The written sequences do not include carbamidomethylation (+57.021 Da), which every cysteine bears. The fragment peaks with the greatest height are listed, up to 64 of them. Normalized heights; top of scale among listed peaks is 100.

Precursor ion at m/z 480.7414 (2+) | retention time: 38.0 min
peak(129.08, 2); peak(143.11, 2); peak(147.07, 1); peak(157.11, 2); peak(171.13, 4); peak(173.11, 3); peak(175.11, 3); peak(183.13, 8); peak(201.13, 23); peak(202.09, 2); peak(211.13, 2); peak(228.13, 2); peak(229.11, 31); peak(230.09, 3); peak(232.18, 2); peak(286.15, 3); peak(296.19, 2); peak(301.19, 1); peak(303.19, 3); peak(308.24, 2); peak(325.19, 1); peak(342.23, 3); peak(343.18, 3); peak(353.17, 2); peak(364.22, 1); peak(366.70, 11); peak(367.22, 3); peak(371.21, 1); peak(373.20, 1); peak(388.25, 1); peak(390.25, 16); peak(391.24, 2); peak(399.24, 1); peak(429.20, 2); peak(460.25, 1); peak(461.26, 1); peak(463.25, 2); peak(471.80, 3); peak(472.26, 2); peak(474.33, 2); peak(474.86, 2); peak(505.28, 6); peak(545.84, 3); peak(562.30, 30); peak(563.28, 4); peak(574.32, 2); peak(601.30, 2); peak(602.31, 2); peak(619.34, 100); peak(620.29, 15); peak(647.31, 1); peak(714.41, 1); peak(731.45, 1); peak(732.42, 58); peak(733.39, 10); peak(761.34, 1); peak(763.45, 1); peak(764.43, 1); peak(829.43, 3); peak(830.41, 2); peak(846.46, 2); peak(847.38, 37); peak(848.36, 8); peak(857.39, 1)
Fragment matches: y1 175.11, y2 232.18, y3 303.19, y4 390.25, y5 505.28, y6 562.30, y7 619.34, y8 732.42, y8++ 366.70, y9 847.38, b2 229.11, b3 342.23, y1-H2O 157.11, y3-NH3 286.15, y9-H2O 829.43, a2 201.13, p-H2O++ 471.80, y4 13C 391.24, y6 13C 563.28, y7 13C 620.29, y8 13C 733.39, y9 13C 848.36
Best candidate: LDLGGDSAGR
Certainty: very strong, 99%
Other contenders: none close
PTMs: none
Elemental formula: C38H65N13O16
Calculated monoisotopic mass: 959.4672 Da
Precursor mass error: +1.1 ppm
Bond coverage: 9 of 9
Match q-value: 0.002
Specificity: one end was not made by the enzyme
Residues the ladder does not order: none

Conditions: The specimen is from Homo sapiens. The digestion used trypsin. Instrument = Orbitrap Fusion Lumos; fragmentation = HCD. Fragment tolerance: 0.5 m/z.